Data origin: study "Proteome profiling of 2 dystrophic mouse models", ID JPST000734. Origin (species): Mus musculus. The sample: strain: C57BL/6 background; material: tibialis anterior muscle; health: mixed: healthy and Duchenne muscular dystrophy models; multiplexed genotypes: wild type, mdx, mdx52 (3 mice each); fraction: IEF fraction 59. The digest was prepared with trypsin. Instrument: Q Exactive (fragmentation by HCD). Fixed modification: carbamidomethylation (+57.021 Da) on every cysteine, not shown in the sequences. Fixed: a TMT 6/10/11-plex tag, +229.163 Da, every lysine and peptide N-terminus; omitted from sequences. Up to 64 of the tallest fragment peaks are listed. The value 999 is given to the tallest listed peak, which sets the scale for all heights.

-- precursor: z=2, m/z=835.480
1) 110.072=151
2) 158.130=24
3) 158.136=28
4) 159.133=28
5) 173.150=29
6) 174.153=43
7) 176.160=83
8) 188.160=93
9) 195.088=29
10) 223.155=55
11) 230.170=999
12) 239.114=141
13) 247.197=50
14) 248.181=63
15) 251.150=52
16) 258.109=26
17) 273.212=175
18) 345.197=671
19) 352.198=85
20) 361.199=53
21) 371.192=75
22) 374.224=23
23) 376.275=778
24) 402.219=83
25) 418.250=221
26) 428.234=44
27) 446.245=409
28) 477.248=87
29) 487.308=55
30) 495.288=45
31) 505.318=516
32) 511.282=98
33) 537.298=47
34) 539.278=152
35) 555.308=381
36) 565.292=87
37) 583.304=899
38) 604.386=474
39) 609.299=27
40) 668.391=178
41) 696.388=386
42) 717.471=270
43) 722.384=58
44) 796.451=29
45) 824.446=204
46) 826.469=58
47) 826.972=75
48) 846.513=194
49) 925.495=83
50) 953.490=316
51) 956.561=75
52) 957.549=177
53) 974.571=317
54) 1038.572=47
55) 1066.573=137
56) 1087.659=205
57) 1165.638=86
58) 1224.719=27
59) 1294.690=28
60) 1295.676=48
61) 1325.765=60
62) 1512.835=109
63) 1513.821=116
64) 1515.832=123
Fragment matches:
imm. H 110.072
internal-HI-CO 223.155
cleaved tag 230.170
internal-TH 239.114
internal-HI 251.150
internal-QE 258.109
b1 345.197
internal-THI 352.198
internal-IQE 371.192
y1 376.275
a2 418.250
b2-H2O 428.234
b2 446.245
b6++ 477.248
y2-H2O 487.308
y2 505.318
a3 555.308
b3-H2O 565.292
b3 583.304
y3 604.386
a4 668.391
b4 696.388
y4 717.471
a5 796.451
b5 824.446
parent-H2O++ 826.469
parent-NH3++ 826.972
y5 846.513
a6 925.495
b6 953.490
y6-H2O 956.561
y6-NH3 957.549
y6 974.571
a7 1038.572
b7 1066.573
y7 1087.659
b8 1165.638
y8 1224.719
b9 1294.690
y9 1325.765
Shortlist:
1. DTHIQEIVEK: confident, 99%
Monoisotopic mass: 1668.9452 Da; Explained intensity: 85%; Bond coverage: 9 of 9; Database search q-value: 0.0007; Protein: Nicotinamide/nicotinic acid mononucleotide adenylyltransferase 3 (Nmnat3, Q99JR6); Protein positions: 149-158; Order taken from the database: none